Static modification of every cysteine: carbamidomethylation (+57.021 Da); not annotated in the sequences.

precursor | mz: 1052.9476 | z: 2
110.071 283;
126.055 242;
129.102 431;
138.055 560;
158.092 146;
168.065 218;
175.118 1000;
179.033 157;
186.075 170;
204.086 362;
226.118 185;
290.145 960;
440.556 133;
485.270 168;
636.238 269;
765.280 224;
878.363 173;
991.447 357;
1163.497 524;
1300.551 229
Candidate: INKECCHGDLLECADDR
Assignment confidence: confident, 99%
Alternative assignments: none found
Modified residues: only the fixed ones
Error: +1.6 ppm
Backbone bonds with an ion: 9 of 16
Protein: Albumin (Alb, P02770)
Position in protein: 265-281
Order not fixed by the main ion series: I1-E4, G8-D9, C13-D15
Peak identities:
110.071 283 immonium H;
126.055 242 ?;
129.102 431 ?;
138.055 560 ?;
158.092 146 y1-NH3;
168.065 218 ?;
175.118 1000 y1;
179.033 157 ?;
186.075 170 ?;
204.086 362 ?;
226.118 185 ?;
290.145 960 y2;
440.556 133 ?;
485.270 168 b4;
636.238 269 y5;
765.280 224 y6;
878.363 173 y7;
991.447 357 y8;
1163.497 524 y10;
1300.551 229 y11

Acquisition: Material from Rattus norvegicus was analysed. Conditions of this sample: method: nanoLC-MS/MS, data-dependent acquisition, label-free. Protease: trypsin.